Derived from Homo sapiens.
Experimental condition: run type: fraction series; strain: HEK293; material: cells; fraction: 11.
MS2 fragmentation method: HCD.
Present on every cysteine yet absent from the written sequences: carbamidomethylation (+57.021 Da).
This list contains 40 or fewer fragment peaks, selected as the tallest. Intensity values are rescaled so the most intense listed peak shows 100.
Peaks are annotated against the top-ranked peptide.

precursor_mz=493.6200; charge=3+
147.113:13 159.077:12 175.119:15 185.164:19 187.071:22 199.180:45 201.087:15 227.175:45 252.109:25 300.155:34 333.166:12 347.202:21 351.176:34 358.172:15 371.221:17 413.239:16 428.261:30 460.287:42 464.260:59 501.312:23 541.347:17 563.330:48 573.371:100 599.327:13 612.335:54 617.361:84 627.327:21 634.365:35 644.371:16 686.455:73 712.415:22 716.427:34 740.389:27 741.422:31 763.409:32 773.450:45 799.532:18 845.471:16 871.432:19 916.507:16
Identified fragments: 617.361 y5, 464.260 b4, 563.330 b5, 634.365 b6, 351.176 b3, 716.427 y6, 300.155 internal VAE, 763.409 b7, 252.109 b2, 845.471 y7, 413.239 internal LVAE, 916.507 y8, 358.172 internal TQQ, 147.113 y1, 333.166 b3-H2O
Call: HNVLVAEVTQQLK [0.90]
Modifications: none
Matched intensity: 38%
Bond coverage: 8 of 12
Source protein: Cullin-3 (CUL3, Q13618)
Location: 719-731
Organism: Homo sapiens
Observed mass: 1477.838 Da
Residues the ladder does not order: H1-N2, T9-L12